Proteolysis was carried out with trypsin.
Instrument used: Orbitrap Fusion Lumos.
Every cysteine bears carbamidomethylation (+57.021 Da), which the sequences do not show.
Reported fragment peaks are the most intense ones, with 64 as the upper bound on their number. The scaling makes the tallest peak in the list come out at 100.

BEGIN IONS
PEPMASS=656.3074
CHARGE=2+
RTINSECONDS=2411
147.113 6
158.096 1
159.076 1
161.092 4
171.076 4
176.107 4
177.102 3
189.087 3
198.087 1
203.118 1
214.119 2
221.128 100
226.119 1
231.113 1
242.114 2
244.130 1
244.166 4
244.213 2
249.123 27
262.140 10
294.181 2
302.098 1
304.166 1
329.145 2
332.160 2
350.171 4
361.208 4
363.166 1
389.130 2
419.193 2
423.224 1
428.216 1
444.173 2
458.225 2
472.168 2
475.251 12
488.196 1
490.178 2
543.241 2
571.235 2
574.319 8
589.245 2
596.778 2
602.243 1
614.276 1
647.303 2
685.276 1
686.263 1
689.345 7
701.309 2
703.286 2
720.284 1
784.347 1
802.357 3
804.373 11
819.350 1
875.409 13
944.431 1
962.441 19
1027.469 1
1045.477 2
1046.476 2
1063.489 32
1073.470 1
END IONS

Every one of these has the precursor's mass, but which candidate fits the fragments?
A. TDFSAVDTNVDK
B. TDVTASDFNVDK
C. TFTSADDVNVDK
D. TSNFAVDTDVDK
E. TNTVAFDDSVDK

TFTSADDVNVDK, choice C. The matched b and y ions number 4 for A, 4 for B, 12 for C, 4 for D and 3 for E.

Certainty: 99%
Interpreted peaks: 147.113 y1 | 159.076 int(SA) | 161.092 int(TS-CO) | 171.076 int(TS-H2O) | 189.087 int(TS) | 214.119 int(VN) | 221.128 a2 | 231.113 b2-H2O | 244.130 y2-H2O | 249.123 b2 | 262.140 y2 | 302.098 int(ADD) | 329.145 int(DVN) | 332.160 b3-H2O | 350.171 b3 | 361.208 y3 | 389.130 int(SADD) | 419.193 b4-H2O | 428.216 int(DVNV) | 444.173 int(DDVN) | 458.225 y4-NH3 | 475.251 y4 | 574.319 y5 | 596.778 y11-H2O++ | 647.303 parent-H2O++ | 689.345 y6 | 720.284 b7-H2O | 804.373 y7 | 819.350 b8-H2O | 875.409 y8 | 944.431 y9-H2O | 962.441 y9 | 1045.477 y10-H2O | 1046.476 y10-H2O iso1 | 1063.489 y10